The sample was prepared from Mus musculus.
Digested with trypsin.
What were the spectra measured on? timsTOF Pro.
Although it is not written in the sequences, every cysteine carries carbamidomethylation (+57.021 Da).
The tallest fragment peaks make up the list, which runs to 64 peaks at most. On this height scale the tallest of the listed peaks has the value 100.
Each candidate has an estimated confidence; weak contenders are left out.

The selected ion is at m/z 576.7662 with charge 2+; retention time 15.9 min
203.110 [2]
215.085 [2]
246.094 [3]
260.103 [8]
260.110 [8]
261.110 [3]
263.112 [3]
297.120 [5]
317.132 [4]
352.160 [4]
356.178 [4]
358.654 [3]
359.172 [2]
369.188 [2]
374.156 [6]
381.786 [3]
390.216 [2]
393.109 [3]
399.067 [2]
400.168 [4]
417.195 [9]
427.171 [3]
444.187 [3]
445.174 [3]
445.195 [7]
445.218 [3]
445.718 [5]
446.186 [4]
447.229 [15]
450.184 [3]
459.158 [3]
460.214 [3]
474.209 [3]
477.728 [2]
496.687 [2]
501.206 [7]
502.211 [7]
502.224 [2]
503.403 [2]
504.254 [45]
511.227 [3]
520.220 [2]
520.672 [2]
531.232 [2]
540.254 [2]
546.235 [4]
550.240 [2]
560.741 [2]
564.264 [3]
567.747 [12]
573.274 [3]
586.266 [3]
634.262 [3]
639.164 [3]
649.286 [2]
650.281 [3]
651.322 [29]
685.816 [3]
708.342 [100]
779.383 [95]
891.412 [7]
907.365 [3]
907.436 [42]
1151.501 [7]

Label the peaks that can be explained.
390.216 [y3+] | 447.229 [y4+] | 504.254 [y5+] | 651.322 [y6+] | 708.342 [y7+] | 779.383 [y8+] | 907.436 [y9+] | 246.094 [b3+] | 374.156 [b4+] | 445.195 [b5+] | 502.211 [b6+] | 649.286 [b7+] | 445.218 [y9-H2O++] | 445.718 [y9-NH3++] | 511.227 [y10-NH3++] | 427.171 [b5-H2O+] | 417.195 [a5+] | 260.110 [internal-MQ] | 317.132 [internal-GMQ]

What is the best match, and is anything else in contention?
GGMQAGFGGQSR, probability 0.99

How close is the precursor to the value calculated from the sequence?
The calculated value is m/z 576.7644, and the resulting error is +3.2 ppm.